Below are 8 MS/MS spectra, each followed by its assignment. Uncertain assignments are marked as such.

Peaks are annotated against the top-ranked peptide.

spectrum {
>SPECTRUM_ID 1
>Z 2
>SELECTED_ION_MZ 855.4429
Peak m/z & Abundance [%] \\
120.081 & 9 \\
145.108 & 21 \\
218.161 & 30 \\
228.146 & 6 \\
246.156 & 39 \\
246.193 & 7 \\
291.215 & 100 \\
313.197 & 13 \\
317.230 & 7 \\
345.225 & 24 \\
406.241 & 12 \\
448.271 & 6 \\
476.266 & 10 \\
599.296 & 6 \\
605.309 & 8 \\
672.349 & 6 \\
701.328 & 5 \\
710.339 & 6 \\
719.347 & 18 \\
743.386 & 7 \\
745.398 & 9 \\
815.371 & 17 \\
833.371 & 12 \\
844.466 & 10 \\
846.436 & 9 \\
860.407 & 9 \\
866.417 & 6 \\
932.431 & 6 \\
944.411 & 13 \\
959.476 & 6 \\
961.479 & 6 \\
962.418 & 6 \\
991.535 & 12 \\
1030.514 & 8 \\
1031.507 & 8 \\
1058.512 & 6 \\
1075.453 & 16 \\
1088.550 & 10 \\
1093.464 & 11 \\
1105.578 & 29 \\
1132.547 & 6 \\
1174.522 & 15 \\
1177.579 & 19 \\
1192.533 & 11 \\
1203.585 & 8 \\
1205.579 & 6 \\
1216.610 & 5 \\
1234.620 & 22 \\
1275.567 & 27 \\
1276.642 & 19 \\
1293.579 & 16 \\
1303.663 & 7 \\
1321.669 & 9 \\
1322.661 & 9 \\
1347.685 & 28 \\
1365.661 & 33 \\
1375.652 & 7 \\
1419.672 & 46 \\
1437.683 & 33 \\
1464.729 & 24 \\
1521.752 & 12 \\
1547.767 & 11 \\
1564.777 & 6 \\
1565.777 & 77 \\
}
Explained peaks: none made
Assignment: unknown

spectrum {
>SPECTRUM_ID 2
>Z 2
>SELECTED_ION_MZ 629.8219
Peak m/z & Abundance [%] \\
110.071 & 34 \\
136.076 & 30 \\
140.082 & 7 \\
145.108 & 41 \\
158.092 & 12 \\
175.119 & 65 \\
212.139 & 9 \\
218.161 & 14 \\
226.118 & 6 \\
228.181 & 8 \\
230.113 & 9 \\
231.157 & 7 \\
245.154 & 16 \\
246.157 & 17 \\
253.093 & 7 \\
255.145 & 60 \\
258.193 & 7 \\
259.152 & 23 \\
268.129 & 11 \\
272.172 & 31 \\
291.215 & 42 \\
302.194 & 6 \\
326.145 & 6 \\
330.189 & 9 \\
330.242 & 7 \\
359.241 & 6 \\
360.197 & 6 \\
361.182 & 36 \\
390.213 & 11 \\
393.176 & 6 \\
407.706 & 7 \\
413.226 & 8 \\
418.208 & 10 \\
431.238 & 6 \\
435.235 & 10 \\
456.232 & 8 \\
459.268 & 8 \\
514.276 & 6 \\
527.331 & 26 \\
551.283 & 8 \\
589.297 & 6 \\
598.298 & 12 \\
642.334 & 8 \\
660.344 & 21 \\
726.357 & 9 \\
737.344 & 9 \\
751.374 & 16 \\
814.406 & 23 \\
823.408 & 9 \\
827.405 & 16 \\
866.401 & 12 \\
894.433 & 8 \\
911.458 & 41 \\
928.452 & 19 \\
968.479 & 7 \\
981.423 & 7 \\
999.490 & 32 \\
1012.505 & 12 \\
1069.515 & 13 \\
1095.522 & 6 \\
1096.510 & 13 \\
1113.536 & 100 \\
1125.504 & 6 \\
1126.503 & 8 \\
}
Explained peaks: {"y1": 175.119, "y2": 272.172, "y3": 435.235, "y4": 598.298, "y5": 726.357, "y6": 827.405, "y7": 928.452, "y8": 999.490, "b1": 259.152, "b2": 330.189, "b3": 431.238, "b5": 660.344, "b6": 823.408, "y1-17": 158.092, "y2-17": 255.145, "y3-17": 418.208, "b3-18": 413.226, "b4-18": 514.276, "b5-18": 642.334, "a1": 231.157, "a2": 302.194, "int. TQY": 393.176, "imm. Y": 136.076, "whole tag": 145.108}
Assignment: [+144.1021]-NATTQYYPR isolated at M+1 - very strong
Formula: C53[13C]3H84N15[15N]O17; Protein: Dynein axonemal intermediate chain 3 (Dnai3, B2RY71); Position in protein: 255-263; Protein's organism: Mus musculus; Order taken from the database: none

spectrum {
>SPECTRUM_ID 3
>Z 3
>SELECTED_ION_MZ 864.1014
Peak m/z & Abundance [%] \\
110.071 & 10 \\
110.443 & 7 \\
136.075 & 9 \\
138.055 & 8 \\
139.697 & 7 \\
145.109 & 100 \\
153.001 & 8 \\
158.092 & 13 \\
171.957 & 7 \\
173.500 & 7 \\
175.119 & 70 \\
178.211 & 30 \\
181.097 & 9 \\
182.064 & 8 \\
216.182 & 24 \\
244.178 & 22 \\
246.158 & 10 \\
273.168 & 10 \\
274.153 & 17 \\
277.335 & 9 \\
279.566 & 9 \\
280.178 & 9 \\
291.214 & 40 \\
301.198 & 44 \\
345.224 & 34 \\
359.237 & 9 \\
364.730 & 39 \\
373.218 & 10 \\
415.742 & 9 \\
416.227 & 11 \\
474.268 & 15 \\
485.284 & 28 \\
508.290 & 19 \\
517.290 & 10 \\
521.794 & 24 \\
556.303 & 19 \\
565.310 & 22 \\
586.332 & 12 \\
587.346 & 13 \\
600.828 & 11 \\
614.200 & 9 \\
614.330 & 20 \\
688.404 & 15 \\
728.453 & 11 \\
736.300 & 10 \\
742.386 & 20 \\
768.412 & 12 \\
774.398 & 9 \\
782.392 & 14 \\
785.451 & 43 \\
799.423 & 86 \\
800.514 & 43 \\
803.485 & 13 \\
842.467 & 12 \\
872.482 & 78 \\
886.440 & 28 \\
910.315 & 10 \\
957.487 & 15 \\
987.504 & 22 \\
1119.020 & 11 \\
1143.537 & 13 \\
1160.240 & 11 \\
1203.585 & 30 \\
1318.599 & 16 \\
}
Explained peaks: {"y1": 175.119, "y3": 345.224, "y4": 474.268, "y5": 587.346, "y6": 688.404, "y7": 785.451, "y8": 872.482, "y9": 987.504, "y11": 1203.585, "y12": 1318.599, "b1": 244.178, "b4": 728.453, "b4^2": 364.730, "b7^2": 521.794, "b8^2": 565.310, "b9^2": 600.828, "y1-17": 158.092, "b8-18^2": 556.303, "a1": 216.182, "int. PK[+144.1021]D": 485.284, "int. PK[+144.1021]DE": 614.330, "int. PK[+144.1021]DEQ": 742.386, "whole tag": 145.109}
Assignment: [+144.1021]-VPK[+144.1021]DEQGSAADSEDSPTIEAVR isolated at M+1 - very strong
Formula: C102[13C]6H177N29[15N]2O42; Protein: Delta-aminolevulinic acid dehydratase (Alad, P10518); Position in protein: 85-106; Protein's organism: Mus musculus; Order taken from the database: P2-D4, E5-G7, S12-E13, A20-V21

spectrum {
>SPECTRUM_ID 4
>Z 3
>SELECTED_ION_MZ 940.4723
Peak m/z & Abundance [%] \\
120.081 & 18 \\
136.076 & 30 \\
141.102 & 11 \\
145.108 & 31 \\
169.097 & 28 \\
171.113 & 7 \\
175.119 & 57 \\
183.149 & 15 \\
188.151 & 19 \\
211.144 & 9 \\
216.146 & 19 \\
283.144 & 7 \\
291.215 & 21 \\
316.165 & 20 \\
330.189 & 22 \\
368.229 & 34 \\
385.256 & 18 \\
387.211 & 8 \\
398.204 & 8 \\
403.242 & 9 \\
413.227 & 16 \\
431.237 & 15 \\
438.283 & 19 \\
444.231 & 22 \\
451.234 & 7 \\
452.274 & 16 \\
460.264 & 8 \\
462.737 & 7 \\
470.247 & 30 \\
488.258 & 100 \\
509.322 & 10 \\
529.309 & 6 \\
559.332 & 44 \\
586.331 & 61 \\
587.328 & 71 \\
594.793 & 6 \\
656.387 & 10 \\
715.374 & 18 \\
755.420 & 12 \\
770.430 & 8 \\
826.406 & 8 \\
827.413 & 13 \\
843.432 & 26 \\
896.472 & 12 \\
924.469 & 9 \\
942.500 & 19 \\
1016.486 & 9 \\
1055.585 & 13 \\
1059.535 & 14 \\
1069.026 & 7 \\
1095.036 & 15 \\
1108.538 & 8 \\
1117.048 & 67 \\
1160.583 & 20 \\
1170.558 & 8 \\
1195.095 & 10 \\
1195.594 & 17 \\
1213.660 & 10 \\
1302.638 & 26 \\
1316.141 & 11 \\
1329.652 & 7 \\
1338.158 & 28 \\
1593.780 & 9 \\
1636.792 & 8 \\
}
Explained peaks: none made
Assignment: no reliable match

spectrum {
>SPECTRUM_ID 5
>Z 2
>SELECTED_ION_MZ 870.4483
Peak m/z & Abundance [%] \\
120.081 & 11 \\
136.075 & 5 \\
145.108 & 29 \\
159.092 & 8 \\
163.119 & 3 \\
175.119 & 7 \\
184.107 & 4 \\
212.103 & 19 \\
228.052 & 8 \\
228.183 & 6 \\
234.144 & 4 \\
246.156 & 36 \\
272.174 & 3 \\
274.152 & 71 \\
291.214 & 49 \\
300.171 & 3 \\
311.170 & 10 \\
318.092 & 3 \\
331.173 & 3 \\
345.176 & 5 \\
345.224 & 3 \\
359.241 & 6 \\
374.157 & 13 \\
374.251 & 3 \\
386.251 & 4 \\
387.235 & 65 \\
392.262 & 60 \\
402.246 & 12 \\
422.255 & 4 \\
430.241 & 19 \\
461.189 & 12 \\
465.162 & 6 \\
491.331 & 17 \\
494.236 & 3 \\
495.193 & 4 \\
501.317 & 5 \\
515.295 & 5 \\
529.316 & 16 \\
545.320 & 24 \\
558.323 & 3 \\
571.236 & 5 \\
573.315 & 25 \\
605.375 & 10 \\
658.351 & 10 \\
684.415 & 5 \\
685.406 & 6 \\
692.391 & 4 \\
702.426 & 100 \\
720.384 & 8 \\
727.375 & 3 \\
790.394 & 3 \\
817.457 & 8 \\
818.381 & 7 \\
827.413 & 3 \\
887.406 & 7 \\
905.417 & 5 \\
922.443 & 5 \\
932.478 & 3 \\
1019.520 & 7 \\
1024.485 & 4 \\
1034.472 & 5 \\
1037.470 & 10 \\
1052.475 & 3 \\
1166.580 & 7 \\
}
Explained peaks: {"y1": 291.214, "y2": 392.262, "y3": 491.331, "y4": 605.375, "y5": 702.426, "y6": 817.457, "y7": 932.478, "y8": 1019.520, "y9": 1166.580, "b1": 274.152, "b2": 387.235, "b3": 573.315, "b4": 720.384, "b6": 922.443, "b7": 1037.470, "y2-18": 374.251, "y5-18": 684.415, "y5-17": 685.406, "a1": 246.156, "a2": 359.241, "a3": 545.320, "a4": 692.391, "int. PN-28": 184.107, "int. PN": 212.103, "int. LW-28": 272.174, "int. LW": 300.171, "int. PNV": 311.170, "int. SDD": 318.092, "int. FSDD": 465.162, "imm. F": 120.081, "imm. W": 159.092, "whole tag": 145.108}
Assignment: [+144.1021]-ELWFSDDPNVTK[+144.1021] isolated at M+1 - very strong
Formula: C74[13C]6H119N17[15N]2O24; Protein: Apoptosis-inducing factor 1, mitochondrial (Aifm1, Q9Z0X1); Position in protein: 177-188; Protein's organism: Mus musculus; Order taken from the database: none

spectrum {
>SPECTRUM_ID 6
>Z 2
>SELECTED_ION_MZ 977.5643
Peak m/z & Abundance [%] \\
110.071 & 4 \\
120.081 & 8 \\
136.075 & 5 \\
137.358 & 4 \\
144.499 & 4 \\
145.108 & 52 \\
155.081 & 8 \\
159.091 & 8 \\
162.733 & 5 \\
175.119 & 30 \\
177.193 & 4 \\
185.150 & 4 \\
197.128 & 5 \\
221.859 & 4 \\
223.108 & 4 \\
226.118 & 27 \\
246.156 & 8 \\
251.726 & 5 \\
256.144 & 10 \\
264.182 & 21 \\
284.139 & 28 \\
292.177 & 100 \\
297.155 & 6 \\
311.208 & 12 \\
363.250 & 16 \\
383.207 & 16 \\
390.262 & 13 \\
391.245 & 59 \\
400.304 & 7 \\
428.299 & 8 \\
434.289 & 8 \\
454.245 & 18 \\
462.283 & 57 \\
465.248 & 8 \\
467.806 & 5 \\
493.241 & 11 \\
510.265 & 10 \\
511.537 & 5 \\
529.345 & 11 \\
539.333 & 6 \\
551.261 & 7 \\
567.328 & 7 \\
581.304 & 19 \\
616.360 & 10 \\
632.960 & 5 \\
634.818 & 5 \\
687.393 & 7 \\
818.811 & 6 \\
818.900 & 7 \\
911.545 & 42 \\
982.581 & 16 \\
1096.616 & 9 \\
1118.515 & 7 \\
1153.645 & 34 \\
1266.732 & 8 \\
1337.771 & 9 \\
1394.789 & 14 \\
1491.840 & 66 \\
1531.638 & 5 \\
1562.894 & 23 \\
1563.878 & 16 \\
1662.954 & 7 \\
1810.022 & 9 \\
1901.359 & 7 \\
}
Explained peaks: {"y1": 175.119, "y2": 246.156, "y5": 529.345, "y8": 911.545, "y9": 982.581, "y10": 1096.616, "y11": 1153.645, "y12": 1266.732, "y13": 1337.771, "y14": 1394.789, "y15": 1491.840, "b1": 292.177, "b2": 391.245, "b3": 462.283, "b5": 616.360, "b6": 687.393, "a1": 264.182, "a2": 363.250, "a3": 434.289, "int. PG": 155.081, "int. APG": 226.118, "int. PW-28": 256.144, "int. PW": 284.139, "int. APGA": 297.155, "int. PWV": 383.207, "int. APWV": 454.245, "int. PGALGN": 510.265, "int. PWVAL": 567.328, "imm. F": 120.081, "imm. W": 159.091, "whole tag": 145.108}
Assignment: [+144.1021]-FVAPGALGNAPWVALVAR isolated at M+1 - very strong
Formula: C90[13C]3H145N24[15N]O21; Protein: E3 ubiquitin-protein ligase RNF149 (Rnf149, Q3U2C5); Position in protein: 94-111; Protein's organism: Mus musculus; Order taken from the database: P11-V13, A14-V16

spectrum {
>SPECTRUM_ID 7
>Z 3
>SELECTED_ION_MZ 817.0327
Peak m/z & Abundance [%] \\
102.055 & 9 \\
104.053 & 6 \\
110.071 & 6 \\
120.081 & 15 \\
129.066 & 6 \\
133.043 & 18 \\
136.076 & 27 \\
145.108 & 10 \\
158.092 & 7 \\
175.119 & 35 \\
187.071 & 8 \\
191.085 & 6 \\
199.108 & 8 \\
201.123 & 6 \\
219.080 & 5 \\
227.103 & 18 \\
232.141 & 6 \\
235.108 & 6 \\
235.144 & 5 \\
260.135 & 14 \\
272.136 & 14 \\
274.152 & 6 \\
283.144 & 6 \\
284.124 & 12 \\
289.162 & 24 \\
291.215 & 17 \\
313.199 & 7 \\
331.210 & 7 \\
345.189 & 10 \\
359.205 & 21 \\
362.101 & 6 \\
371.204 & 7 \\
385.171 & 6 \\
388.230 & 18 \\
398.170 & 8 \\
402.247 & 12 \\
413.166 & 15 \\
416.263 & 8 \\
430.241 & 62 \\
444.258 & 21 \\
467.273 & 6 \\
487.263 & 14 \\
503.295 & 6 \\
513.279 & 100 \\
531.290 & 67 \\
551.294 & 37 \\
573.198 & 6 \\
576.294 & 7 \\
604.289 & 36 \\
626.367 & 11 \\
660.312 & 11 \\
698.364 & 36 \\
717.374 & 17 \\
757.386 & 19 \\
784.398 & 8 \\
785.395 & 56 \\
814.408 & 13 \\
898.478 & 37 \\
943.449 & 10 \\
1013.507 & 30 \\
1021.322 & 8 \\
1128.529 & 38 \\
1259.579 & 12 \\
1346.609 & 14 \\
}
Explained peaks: {"y1": 175.119, "y2": 289.162, "y3": 388.230, "y4": 551.294, "y5": 698.364, "y6": 785.395, "y7": 898.478, "y8": 1013.507, "y9": 1128.529, "y10": 1259.579, "y11": 1346.609, "b1": 260.135, "b2": 359.205, "b3": 430.241, "b4": 531.290, "b6": 757.386, "b7": 814.408, "b8": 943.449, "y1-17": 158.092, "y2-17": 272.136, "y3-17": 371.204, "b4-18": 513.279, "a1": 232.141, "a2": 331.210, "a3": 402.247, "a4": 503.295, "int. EG": 187.071, "int. SM-28": 191.085, "int. TP": 199.108, "int. LS": 201.123, "int. SM": 219.080, "int. PE": 227.103, "int. SF": 235.108, "int. PEG": 284.124, "int. MDD": 362.101, "int. TPEG": 385.171, "int. SFY": 398.170, "int. PEGE": 413.166, "int. PEGEC[+57.0215]": 573.198, "imm. E": 102.055, "imm. M": 104.053, "imm. F": 120.081, "imm. C(cam)": 133.043, "imm. Y": 136.076, "whole tag": 145.108}
Assignment: [+144.1021]-S[+27.9949]VATPEGEC[+57.0215]SMDDLSFYVNR - weak; alternatively [+144.1021]-SVAT[+27.9949]PEGEC[+57.0215]SMDDLSFYVNR - very weak
Positional isomers that this scan does not fully resolve.
Protein: A-kinase anchor protein 4 (Akap4, Q60662); Position in protein: 204-223; Protein's organism: Mus musculus

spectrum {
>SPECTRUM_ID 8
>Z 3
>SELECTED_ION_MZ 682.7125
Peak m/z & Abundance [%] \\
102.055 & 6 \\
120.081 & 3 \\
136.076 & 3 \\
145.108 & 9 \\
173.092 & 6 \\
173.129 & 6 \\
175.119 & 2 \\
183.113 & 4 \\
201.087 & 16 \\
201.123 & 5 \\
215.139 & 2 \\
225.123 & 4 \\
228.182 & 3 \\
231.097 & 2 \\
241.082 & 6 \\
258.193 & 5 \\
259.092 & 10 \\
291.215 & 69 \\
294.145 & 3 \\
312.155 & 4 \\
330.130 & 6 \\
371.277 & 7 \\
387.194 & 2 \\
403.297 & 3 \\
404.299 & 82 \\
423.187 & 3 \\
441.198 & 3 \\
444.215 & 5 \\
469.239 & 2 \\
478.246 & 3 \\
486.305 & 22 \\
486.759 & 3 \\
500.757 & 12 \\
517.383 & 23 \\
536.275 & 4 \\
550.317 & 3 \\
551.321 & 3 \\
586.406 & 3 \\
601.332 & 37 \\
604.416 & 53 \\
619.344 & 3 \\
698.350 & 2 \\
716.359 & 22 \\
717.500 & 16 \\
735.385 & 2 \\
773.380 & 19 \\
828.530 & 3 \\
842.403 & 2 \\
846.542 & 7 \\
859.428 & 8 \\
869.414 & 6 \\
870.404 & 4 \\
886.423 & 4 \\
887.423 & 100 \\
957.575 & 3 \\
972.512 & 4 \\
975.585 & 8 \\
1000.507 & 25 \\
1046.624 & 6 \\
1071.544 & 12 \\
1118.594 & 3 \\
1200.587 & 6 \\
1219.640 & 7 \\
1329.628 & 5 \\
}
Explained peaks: {"y1": 291.215, "y2": 404.299, "y3": 517.383, "y4": 604.416, "y5": 717.500, "y6": 846.542, "y7": 975.585, "y8": 1046.624, "b1": 258.193, "b2": 371.277, "b3": 486.305, "b4": 601.332, "b5": 716.359, "b6": 773.380, "b7": 887.423, "b8": 1000.507, "b9": 1071.544, "b10": 1200.587, "b11": 1329.628, "y4-18": 586.406, "y6-18": 828.530, "y7-18": 957.575, "b5-18": 698.350, "b7-18": 869.414, "b7-17": 870.404, "a7": 859.428, "a8": 972.512, "int. AE-28": 173.092, "int. LS-28": 173.129, "int. LS-18": 183.113, "int. AE": 201.087, "int. LS": 201.123, "int. EE-28": 231.097, "int. EE-18": 241.082, "int. EE": 259.092, "int. AEE": 330.130, "imm. E": 102.055, "whole tag": 145.108}
Assignment: [+144.1021]-LLDDN[+0.9840]GNIAEELSILK[+144.1021] - very strong
Formula: C84[13C]6H152N20[15N]2O31; Protein: Selenoprotein F (Selenof, Q9ERR7); Position in protein: 130-145; Protein's organism: Mus musculus; Order taken from the database: none

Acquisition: The sample under study is from Mus musculus. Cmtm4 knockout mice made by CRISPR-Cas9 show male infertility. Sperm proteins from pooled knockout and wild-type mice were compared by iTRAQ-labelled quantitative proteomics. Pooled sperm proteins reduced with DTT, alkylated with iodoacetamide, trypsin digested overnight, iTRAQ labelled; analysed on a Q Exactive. Conditions of this sample: material: sperm; itraq mix: Cmtm4 knockout and wild type. Protein digestion was performed with trypsin. Mass spectrometer: Q Exactive.